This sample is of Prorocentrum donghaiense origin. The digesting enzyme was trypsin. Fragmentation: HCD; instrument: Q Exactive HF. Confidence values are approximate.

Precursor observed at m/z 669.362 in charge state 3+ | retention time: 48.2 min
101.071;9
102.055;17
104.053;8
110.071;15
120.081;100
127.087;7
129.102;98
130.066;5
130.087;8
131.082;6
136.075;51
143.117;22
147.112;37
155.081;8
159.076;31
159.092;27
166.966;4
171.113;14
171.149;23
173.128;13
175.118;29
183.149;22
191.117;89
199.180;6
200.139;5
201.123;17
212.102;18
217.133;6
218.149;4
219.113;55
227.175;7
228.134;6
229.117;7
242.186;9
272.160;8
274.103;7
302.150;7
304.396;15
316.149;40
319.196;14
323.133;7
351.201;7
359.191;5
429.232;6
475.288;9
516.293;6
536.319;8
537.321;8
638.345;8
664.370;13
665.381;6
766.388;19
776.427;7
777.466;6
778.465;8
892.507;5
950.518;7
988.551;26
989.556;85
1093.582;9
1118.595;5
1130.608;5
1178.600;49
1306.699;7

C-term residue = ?
Lysine, written K.

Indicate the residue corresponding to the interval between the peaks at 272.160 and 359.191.
A residue mass of 87.032, that of serine (S), matches the observed gap of 87.031.

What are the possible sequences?
TGLSDLLKPLNSEYGVTAK (confidence 0.99)

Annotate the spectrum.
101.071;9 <?>
102.055;17 <Imm-E>
104.053;8 <?>
110.071;15 <?>
120.081;100 <?>
127.087;7 <?>
129.102;98 <y(1)-H2O>
130.066;5 <?>
130.087;8 <y(1)-NH3>
131.082;6 <a(2)>
136.075;51 <Imm-Y>
143.117;22 <?>
147.112;37 <y(1)>
155.081;8 <?>
159.076;31 <b(2)>
159.092;27 <?>
166.966;4 <?>
171.113;14 <?>
171.149;23 <?>
173.128;13 <?>
175.118;29 <?>
183.149;22 <?>
191.117;89 <?>
199.180;6 <?>
200.139;5 <y(2)-H2O>
201.123;17 <y(2)-NH3>
212.102;18 <?>
217.133;6 <?>
218.149;4 <y(2)>
219.113;55 <?>
227.175;7 <?>
228.134;6 <?>
229.117;7 <?>
242.186;9 <?>
272.160;8 <b(3)>
274.103;7 <?>
302.150;7 <?>
304.396;15 <?>
316.149;40 <int(LSD)>
319.196;14 <y(3)>
323.133;7 <?>
351.201;7 <?>
359.191;5 <b(4)>
429.232;6 <int(LSDL)>
475.288;9 <y(5)>
516.293;6 <?>
536.319;8 <?>
537.321;8 <?>
638.345;8 <y(6)>
664.370;13 <?>
665.381;6 <?>
766.388;19 <?>
776.427;7 <?>
777.466;6 <?>
778.465;8 <?>
892.507;5 <?>
950.518;7 <?>
988.551;26 <?>
989.556;85 <?>
1093.582;9 <?>
1118.595;5 <?>
1130.608;5 <?>
1178.600;49 <y(11)>
1306.699;7 <y(12)>